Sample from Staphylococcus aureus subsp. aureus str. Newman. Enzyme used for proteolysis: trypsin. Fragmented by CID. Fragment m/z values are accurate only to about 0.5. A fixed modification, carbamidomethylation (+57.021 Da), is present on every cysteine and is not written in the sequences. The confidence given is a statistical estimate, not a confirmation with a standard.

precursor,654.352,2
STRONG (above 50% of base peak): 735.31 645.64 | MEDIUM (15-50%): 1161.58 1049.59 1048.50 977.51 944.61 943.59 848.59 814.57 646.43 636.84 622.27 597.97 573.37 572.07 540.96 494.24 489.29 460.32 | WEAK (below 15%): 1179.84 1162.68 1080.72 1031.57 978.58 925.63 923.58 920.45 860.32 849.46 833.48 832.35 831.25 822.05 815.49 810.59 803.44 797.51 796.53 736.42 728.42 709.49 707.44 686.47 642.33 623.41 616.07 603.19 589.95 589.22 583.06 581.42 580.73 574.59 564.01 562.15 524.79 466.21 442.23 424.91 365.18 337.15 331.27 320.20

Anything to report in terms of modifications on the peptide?
Yes, specifically acetylation on the N-terminus.

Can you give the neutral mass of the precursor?
Neutral mass = 2 × (m/z − 1.00728) = 1306.689 Da.

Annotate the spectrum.
y3 (331.27), y4 (460.32), y5 (573.37), y6 (686.47), y7 (814.57), y8 (943.59), y9 (1080.72), y9^2 (540.96), y10^2 (597.97), b3 (365.18), b4 (494.24), b5 (622.27), b6 (735.31), b7 (848.59), b7^2 (424.91), b8 (977.51), b8^2 (489.29), b9 (1048.50), b10 (1161.58), y4-H2O (442.23), y7-H2O (796.53), y7-NH3 (797.51), y8-H2O (925.63), b9-NH3 (1031.57), a3 (337.15), a4 (466.21), a6 (707.44), p-H2O^2 (645.64), b5+i (623.41), b6+i (736.42), y7+i (815.49), b7+i (849.46), y8+i (944.61), b8+i (978.58), b9+i (1049.59), b10+i (1162.68)

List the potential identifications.
[+42.0106]-ANHEQIIEAIK (99%)

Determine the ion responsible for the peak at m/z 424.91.
m/z 424.91 = b7^2; the first 7 residues (ANHEQII), charge 2+.

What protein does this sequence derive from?
Large ribosomal subunit protein bL12 (rplL, A6QEJ2), residues 2 to 12.